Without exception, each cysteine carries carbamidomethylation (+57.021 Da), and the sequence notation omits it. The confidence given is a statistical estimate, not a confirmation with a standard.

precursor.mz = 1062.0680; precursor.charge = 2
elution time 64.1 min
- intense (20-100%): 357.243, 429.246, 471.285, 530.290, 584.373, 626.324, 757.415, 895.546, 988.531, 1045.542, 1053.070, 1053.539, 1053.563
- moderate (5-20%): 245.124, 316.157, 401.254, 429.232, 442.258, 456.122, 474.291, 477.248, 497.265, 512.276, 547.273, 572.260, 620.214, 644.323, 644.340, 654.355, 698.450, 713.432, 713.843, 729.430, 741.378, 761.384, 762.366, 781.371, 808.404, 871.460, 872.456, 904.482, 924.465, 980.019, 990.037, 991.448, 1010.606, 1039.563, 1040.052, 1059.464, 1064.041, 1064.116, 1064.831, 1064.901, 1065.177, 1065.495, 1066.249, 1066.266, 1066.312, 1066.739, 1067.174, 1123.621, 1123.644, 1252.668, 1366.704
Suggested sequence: FPALTNINENNPTLLNPIK - firm, 99%
Mods: none | Chemical formula: C96H155N25O29 | Theoretical neutral mass: 2122.1423 Da | Matched intensity: 57% | Observed mass: 2122.121 Da | Order not shown by the fragments: P12-L14, P17-K19
Peak assignments:
471.285  y4
757.415  b7
1053.563  parent-NH3(2+)
357.243  y3
530.290  b5
895.546  y8
429.246  b4
1053.070  parent-H2O(2+)
988.531  y18(2+)
584.373  y5
626.324  b6-H2O
245.124  b2
871.460  b8
512.276  b5-H2O
904.482  y16(2+)
1366.704  y12
644.340  b6
1123.644  y10
1252.668  y11
442.258  internal LTNI
497.265  internal PALTN
980.019  y18-NH3(2+)
316.157  b3

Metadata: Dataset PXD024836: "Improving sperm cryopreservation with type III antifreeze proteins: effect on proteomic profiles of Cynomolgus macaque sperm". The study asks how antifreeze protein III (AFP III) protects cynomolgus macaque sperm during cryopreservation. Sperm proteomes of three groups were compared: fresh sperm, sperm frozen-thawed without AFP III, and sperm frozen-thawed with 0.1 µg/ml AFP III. Sample conditions: organism: Macaca fascicularis; material: sperm. Proteolytic enzyme: trypsin. Run on timsTOF Pro.